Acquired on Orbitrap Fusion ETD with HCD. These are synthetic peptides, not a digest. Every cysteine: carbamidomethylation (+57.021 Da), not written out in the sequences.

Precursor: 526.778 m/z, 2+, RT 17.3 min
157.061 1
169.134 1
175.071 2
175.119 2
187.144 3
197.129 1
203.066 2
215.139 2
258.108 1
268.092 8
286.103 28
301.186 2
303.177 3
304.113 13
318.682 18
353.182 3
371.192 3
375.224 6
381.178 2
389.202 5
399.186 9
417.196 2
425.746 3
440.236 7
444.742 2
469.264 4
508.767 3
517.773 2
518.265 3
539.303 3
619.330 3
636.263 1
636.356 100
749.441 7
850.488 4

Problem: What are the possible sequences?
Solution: {"N(deam)STLPVHQR": 0.99}

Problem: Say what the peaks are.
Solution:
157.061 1 ?
169.134 1 int(PV-CO)
175.071 2 a2+
175.119 2 y1+
187.144 3 int(TL-CO)
197.129 1 int(PV)
203.066 2 b2+
215.139 2 int(TL)
258.108 1 ?
268.092 8 ?
286.103 28 b3-H2O+
301.186 2 ?
303.177 3 y2+
304.113 13 b3+
318.682 18 y5++
353.182 3 ?
371.192 3 ?
375.224 6 y6++
381.178 2 ?
389.202 5 a4+
399.186 9 b4-H2O+
417.196 2 b4+
425.746 3 y7++
440.236 7 y3+
444.742 2 ?
469.264 4 y8++
508.767 3 ?
517.773 2 prec-H2O++
518.265 3 prec-NH3++
539.303 3 y4+
619.330 3 y5-NH3+
636.263 1 ?
636.356 100 y5+
749.441 7 y6+
850.488 4 y7+

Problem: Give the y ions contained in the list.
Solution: y1, y2, y3, y4, y5, y6, y7 and y8.